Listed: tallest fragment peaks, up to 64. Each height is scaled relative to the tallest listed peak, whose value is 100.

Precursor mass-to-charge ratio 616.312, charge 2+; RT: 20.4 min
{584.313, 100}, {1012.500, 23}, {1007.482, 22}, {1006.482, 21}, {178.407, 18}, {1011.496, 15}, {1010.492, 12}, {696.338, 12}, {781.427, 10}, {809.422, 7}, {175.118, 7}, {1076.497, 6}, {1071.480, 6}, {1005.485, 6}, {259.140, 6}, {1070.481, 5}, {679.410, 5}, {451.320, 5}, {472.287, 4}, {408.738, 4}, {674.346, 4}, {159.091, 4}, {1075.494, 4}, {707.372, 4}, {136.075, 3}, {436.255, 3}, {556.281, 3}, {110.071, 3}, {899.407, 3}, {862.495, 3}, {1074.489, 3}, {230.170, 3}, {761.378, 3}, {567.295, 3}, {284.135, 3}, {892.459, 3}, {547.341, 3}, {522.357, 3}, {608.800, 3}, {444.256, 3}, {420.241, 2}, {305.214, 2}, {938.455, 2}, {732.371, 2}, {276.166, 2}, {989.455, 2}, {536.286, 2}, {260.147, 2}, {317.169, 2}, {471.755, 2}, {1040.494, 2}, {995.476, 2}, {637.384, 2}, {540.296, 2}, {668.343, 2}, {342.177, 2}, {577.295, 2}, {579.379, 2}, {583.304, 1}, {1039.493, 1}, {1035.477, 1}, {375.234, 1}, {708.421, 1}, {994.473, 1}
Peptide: [+304.2071]-MMEIM[+15.9949]TR
Assignment confidence: probable
Modified residues: a TMTpro tag on the N-terminus and oxidation on M5; Formula: C44[13C]7H91N11[15N]2O15S3; Explained intensity: 43%; Cleavages seen: 6 of 6; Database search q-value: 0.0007; Residues whose order the peaks leave open: none
Marked peaks:
{584.313, 100} parent-CH4SO++, {1012.500, 23} ?, {1007.482, 22} ?, {1006.482, 21} ?, {178.407, 18} ?, {1011.496, 15} ?, {1010.492, 12} ?, {696.338, 12} b3+, {781.427, 10} a4+, {809.422, 7} b4+, {175.118, 7} y1+, {1076.497, 6} ?, {1071.480, 6} ?, {1005.485, 6} ?, {259.140, 6} y2-NH3+, {1070.481, 5} ?, {679.410, 5} ?, {451.320, 5} ?, {472.287, 4} y4-CH4SO+, {408.738, 4} ?, {674.346, 4} ?, {159.091, 4} ?, {1075.494, 4} ?, {707.372, 4} ?, {136.075, 3} ?, {436.255, 3} b1+, {556.281, 3} ?, {110.071, 3} ?, {899.407, 3} ?, {862.495, 3} ?, {1074.489, 3} ?, {230.170, 3} ?, {761.378, 3} ?, {567.295, 3} b2+, {284.135, 3} ?, {892.459, 3} b5-CH4SO+, {547.341, 3} ?, {522.357, 3} ?, {608.800, 3} ?, {444.256, 3} ?, {420.241, 2} ?, {305.214, 2} cleaved tag, {938.455, 2} b5-H2O+, {732.371, 2} y6-CH4SO+, {276.166, 2} y2+, {989.455, 2} ?, {536.286, 2} y4+, {260.147, 2} ?, {317.169, 2} ?, {471.755, 2} ?, {1040.494, 2} b6-H2O+ iso1, {995.476, 2} ?, {637.384, 2} ?, {540.296, 2} ?, {668.343, 2} a3+, {342.177, 2} ?, {577.295, 2} ?, {579.379, 2} ?, {583.304, 1} ?, {1039.493, 1} b6-H2O+, {1035.477, 1} ?, {375.234, 1} ?, {708.421, 1} ?, {994.473, 1} ?

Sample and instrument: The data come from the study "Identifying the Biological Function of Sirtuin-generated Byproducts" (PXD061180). Taxon: Homo sapiens. Experimental condition: strain: HCT116; material: cell lysate; extract: soluble fraction after 48-58 °C heat gradient; multiplexed treatments: water control, O-acetyl-ADP-ribose, ADP-ribose, nicotinamide, NAD, AMP (1 mM each). Digestion protease: trypsin. The peptide ions were fragmented by HCD; the mass spectrometer was Orbitrap Fusion Lumos.